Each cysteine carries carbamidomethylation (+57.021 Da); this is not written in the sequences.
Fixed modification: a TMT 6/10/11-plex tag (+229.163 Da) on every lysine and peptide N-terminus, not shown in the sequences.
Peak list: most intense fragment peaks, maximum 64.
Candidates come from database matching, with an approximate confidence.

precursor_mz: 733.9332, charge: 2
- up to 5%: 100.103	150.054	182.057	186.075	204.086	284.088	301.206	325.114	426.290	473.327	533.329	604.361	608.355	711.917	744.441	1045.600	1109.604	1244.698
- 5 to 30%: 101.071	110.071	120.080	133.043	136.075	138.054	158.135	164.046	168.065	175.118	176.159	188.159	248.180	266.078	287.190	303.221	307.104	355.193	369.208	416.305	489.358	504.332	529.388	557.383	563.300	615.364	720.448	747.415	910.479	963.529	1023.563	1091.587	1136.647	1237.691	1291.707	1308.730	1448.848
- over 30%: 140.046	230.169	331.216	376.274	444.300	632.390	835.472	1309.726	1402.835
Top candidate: TLIYDQQK (very high)
Modifications: only the fixed ones | Elemental formula: C61[13C]8H113N13[15N]2O19 | Calculated mass: 1465.8546 Da | Error: -1.9 ppm | Cleavages seen: 7 of 7 | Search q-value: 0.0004 | Protein: trimethyllysine dioxygenase (NEMVEDRAFT_v1g237606, A7SYU0) | Neutral mass: 1465.852 Da
Ion assignments:
y1	376.27
y2	504.33
y3	632.39
y4	747.42
y5	910.48
y6	1023.56
y7	1136.65
b1	331.22
b2	444.30
b3	557.38
b4	720.45
b5	835.47
b6	963.53
b7	1091.59
y3-NH3	615.36
b2-H2O	426.29
a1	303.22
a2	416.31
a3	529.39
immonium Q	101.07
immonium Y	136.08
whole tag	230.17

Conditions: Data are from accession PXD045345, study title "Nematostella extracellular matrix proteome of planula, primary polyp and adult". The sample originates from Nematostella vectensis. Experimental condition: material: decellularized mesoglea (extracellular matrix). Peptides were produced with trypsin as the protease. The mass spectrometer was Q Exactive.